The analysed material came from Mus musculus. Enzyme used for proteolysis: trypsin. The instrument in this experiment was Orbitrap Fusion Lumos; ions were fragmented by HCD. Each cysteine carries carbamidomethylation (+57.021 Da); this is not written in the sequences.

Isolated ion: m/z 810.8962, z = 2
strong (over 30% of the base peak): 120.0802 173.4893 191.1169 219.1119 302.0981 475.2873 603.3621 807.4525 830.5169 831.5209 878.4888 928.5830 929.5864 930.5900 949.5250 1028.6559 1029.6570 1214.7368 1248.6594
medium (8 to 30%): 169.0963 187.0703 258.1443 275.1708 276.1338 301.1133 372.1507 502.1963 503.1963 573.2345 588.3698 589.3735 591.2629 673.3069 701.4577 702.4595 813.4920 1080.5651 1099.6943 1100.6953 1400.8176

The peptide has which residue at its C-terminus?
Arginine, R.

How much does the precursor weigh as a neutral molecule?
1619.778 Da, i.e. (m/z − 1.00728) × 2.

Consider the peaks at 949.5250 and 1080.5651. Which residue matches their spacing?
A difference of 131.0401 is observed; it matches methionine (M), residue mass 131.0405.

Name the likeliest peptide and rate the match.
ADDAPAMAAGFPFALR
Confidence: confident
Next best: none in contention

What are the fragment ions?
603.3621 = y5 | 807.4525 = y7 | 878.4888 = y8 | 949.5250 = y9 | 1080.5651 = y10 | 1248.6594 = y12 | 187.0703 = b2 | 302.0981 = b3 | 276.1338 = AGF internal | 120.0802 = imm. F

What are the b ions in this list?
b2 and b3.

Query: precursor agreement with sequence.
Calculated m/z: 810.8956; error: +0.8 ppm.